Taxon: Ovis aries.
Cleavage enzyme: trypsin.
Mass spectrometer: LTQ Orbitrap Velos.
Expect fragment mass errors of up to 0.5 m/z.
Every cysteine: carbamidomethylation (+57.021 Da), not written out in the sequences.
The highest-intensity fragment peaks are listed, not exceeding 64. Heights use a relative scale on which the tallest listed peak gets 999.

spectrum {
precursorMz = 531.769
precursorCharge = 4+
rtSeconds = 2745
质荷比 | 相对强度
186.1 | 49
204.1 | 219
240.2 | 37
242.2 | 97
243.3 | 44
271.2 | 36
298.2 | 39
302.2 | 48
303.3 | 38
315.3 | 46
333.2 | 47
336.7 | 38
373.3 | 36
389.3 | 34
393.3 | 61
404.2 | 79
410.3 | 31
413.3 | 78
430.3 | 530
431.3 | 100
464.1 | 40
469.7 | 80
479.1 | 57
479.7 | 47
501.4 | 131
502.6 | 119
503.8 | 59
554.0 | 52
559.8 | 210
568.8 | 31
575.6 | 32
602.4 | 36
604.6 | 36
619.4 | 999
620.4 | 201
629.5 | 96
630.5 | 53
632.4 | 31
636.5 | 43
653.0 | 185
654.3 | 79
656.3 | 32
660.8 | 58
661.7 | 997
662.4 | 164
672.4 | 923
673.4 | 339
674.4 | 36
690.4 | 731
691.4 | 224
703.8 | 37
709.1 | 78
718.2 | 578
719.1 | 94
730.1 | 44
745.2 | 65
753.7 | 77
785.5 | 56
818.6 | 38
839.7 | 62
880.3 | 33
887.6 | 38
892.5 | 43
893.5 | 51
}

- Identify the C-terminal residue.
  Lysine (K)

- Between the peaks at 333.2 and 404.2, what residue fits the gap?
  gap=71.0; residue=alanine (A); residue mass=71.0

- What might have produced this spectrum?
  KWDPYKQGFGNIATNAEGK (very strong)

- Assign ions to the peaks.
  186.1 is y2-H2O, 204.1 is y2, 298.2 is b2-NH3, 333.2 is y3, 404.2 is y4, 430.3 is b3, 431.3 is b3+i, 602.4 is y6-NH3, 619.4 is y6, 620.4 is y6+i, 661.7 is b11^2, 662.4 is a5, 672.4 is b5-H2O or y7-H2O, 690.4 is y7 or b5, 718.2 is y14^2 or b12^2, 818.6 is b6

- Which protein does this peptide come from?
  Fibrinogen beta chain (JEQ12_007054, A0A836CUX2), residues 298 to 316 (other genes whose proteins hold it: 1).

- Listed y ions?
  y2, y3, y4 and y6.